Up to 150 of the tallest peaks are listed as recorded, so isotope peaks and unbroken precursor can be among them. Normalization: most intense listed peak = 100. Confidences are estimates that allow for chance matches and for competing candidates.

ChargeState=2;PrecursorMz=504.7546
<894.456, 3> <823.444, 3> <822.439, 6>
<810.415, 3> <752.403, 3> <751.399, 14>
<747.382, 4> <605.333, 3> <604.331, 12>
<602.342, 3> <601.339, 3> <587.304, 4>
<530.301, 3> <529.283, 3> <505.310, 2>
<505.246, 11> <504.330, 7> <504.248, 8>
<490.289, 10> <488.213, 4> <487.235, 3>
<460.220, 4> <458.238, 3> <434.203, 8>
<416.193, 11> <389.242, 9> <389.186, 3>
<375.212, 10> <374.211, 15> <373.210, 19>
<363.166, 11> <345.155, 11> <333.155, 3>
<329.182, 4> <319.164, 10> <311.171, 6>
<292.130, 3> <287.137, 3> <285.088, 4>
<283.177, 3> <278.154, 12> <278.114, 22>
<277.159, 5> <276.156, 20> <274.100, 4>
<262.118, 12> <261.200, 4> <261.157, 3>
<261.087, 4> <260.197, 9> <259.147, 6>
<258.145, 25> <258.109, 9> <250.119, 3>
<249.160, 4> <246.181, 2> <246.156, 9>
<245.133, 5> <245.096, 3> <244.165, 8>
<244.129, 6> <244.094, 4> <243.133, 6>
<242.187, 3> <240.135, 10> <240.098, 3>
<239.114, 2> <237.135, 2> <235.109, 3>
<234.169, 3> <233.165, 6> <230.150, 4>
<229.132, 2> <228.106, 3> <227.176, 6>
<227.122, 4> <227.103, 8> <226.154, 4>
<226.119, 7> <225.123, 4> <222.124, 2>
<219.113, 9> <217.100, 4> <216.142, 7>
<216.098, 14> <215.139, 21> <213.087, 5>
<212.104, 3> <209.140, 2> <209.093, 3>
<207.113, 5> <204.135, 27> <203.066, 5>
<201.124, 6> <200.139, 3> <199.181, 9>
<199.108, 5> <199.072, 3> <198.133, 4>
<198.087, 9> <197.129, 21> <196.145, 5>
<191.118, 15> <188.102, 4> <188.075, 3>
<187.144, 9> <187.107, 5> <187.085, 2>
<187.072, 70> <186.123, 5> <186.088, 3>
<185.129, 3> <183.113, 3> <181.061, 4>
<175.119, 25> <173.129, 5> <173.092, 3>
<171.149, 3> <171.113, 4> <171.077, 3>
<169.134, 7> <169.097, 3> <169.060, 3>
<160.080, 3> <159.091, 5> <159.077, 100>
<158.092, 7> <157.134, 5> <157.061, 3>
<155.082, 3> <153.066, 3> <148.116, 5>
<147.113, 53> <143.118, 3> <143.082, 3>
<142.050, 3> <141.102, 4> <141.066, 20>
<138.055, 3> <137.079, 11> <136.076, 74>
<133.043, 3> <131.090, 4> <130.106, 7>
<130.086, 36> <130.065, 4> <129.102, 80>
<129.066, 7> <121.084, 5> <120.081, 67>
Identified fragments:
* 147.11 = y1 +K
* 276.16 = y2 +E
* 389.24 = y3 +I
* 490.29 = y4 +T
* 604.33 = y5 +N
* 751.40 = y6 +F
* 822.44 = y7 +A
* 187.07 = b2 +DA
* 258.11 = b3 +A
* 129.10 = y1-H2O
* 130.09 = y1-NH3
* 258.15 = y2-H2O
* 237.14 = y4-NH3++
* 587.30 = y5-NH3
* 169.06 = b2-H2O
* 240.10 = b3-H2O
* 159.08 = a2
* 311.17 = int NTI-H2O
* 329.18 = int NTI
* 333.16 = int AFN
* 345.16 = int FNT-H2O
* 363.17 = int FNT
* 434.20 = int AFNT
* 120.08 = imm F
* 121.08 = imm F isotope
* 130.11 = y1-H2O isotope
* 131.09 = y1-NH3 isotope
* 148.12 = y1 isotope
* 160.08 = a2 isotope
* 259.15 = y2-H2O isotope
* 277.16 = y2 isotope
* 605.33 = y5 isotope
* 752.40 = y6 isotope
* 823.44 = y7 isotope
Leading candidate: DAAFNTIEK, probability 99%
PTMs: none
Precursor error: +2.3 ppm
Bonds covered: 7 of 8
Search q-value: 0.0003
Organism: Treponema denticola
Precursor neutral mass: 1007.495 Da

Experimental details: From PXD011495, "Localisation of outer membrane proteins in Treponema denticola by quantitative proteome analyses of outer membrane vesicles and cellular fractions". Derived from Treponema denticola ATCC 35405. The sample: strain: ATCC 35405. The digesting enzyme was trypsin. Setup: Q Exactive, HCD.